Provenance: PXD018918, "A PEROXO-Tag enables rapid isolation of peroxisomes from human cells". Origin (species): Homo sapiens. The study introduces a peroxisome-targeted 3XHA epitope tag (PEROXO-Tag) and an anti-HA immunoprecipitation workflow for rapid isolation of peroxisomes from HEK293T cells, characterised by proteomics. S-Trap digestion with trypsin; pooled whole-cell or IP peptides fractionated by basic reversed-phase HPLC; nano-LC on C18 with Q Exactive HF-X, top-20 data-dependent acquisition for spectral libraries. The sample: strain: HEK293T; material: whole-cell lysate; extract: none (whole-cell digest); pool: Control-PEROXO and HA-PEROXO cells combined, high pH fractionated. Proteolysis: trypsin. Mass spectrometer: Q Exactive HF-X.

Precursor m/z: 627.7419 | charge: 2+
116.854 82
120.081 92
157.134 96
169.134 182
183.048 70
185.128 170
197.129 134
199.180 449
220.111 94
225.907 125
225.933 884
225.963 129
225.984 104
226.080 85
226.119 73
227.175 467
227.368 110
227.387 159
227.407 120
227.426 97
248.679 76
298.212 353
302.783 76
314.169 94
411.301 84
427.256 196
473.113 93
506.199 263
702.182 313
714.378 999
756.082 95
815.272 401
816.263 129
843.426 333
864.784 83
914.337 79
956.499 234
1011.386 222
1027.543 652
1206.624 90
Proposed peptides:
  ENPVINDC[Methylthio]C[Methylthio]R (confidence 99%)
PTMs: methylthio (MMTS) blocking on C8 and methylthio (MMTS) blocking on C9
Elemental formula: C47H79N15O17S4
Error: +2.5 ppm
Matched intensity: 17%
Bonds covered: 5 of 9
Protein: TRPM8 channel-associated factor 1 (TCAF1, Q9Y4C2)
Peak labels: b2-H2O+ = 226.080, y3+ = 473.113, y8++ = 506.199, y5+ = 702.182, y6+ = 815.272, y7+ = 914.337, y8+ = 1011.386